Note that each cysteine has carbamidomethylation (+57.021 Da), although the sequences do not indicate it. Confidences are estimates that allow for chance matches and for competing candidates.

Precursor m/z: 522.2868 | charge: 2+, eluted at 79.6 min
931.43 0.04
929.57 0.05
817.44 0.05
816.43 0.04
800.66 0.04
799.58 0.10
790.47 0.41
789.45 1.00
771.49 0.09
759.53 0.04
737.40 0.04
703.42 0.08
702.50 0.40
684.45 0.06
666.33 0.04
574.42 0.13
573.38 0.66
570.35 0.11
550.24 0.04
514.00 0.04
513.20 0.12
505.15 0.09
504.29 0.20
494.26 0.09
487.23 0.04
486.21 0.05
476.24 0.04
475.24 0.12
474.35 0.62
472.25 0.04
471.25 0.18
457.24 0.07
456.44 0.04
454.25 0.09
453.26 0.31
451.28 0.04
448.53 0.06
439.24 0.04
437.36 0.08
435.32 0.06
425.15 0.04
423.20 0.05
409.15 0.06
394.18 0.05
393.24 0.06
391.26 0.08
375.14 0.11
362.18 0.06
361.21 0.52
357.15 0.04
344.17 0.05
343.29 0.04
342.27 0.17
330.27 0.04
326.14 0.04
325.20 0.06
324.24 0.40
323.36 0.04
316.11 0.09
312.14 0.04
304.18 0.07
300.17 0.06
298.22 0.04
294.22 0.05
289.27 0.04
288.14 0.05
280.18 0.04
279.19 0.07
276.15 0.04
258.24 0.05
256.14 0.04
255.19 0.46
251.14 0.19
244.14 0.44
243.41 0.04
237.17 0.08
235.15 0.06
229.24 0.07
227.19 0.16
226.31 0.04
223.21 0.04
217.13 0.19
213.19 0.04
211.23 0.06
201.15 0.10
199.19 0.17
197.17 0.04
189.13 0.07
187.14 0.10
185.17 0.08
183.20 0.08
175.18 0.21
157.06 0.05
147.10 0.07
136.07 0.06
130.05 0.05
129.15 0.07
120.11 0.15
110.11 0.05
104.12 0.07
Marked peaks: 175.18 (y1 +R) | 304.18 (y2 +E) | 361.21 (y3 +G) | 474.35 (y4 +I) | 573.38 (y5 +V) | 702.50 (y6 +E) | 789.45 (y7 +S) | 255.19 (b2 +(+27.99)-LI) | 342.27 (b3 +S) | 471.25 (b4 +E) | 570.35 (b5 +V) | 344.17 (y3-NH3) | 457.24 (y4-NH3) | 684.45 (y6-H2O) | 771.49 (y7-H2O) | 237.17 (b2-H2O) | 324.24 (b3-H2O) | 453.26 (b4-H2O) | 227.19 (a2) | 513.20 (parent-H2O++) | 362.18 (y3 isotope) | 454.25 (b4-H2O isotope) | 472.25 (b4 isotope) | 475.24 (y4 isotope) | 574.42 (y5 isotope) | 703.42 (y6 isotope) | 790.47 (y7 isotope)
Match: (+27.99)-LISEVIGER
Probability correct: 90%
Runners-up: -
Mass error: -6.5 ppm
Matched intensity: 57%

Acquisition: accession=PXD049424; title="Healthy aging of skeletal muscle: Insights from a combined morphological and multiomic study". Sampled organism(s): Homo sapiens. Recorded for this sample: material: skeletal muscle biopsy; clinical group: healthy (no neuromuscular disorder); extract: whole tissue protein lysate, tryptic digest. Digestion protease: trypsin. MS instrument: Orbitrap Fusion Lumos | fragmentation: HCD. MS2 resolution: low (0.5 m/z tolerance).